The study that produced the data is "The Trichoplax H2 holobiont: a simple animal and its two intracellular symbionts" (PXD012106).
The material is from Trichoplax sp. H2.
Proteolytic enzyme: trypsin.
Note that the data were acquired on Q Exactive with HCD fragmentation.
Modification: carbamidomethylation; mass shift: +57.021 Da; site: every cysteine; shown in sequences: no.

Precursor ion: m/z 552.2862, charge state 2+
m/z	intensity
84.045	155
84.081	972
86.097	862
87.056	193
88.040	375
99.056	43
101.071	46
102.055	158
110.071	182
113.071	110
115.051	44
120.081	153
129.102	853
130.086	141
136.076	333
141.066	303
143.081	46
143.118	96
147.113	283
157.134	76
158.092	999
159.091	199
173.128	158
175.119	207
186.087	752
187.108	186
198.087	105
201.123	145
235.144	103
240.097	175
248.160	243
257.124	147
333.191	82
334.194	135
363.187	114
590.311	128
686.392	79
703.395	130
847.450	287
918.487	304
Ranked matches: {"NAAGSLNIDTK": "99%"}
Theoretical neutral mass: 1102.5619 Da
Precursor mass error: -3.6 ppm
Matched intensity: 72%
Bonds covered: 7 of 10
From protein: long-chain-fatty-acid--CoA ligase (TRIADDRAFT_36885, B3RIX4)
Protein positions: 623-633
Residues whose order the peaks leave open: N1-A2, G4-S5, N7-I8
Peaks accounted for:
a2: 158.09
imm K-NH3: 84.08
imm L/I: 86.10
y1-H2O: 129.10
b2: 186.09
imm D: 88.04
y9: 918.49
y8: 847.45
y1: 147.11
y2: 248.16
a1: 87.06
b3-NH3: 240.10
int SL-CO: 173.13
b3: 257.12
int SL: 201.12
y1-NH3: 130.09
y6: 703.40
y5: 590.31
y3: 363.19
int AA: 143.08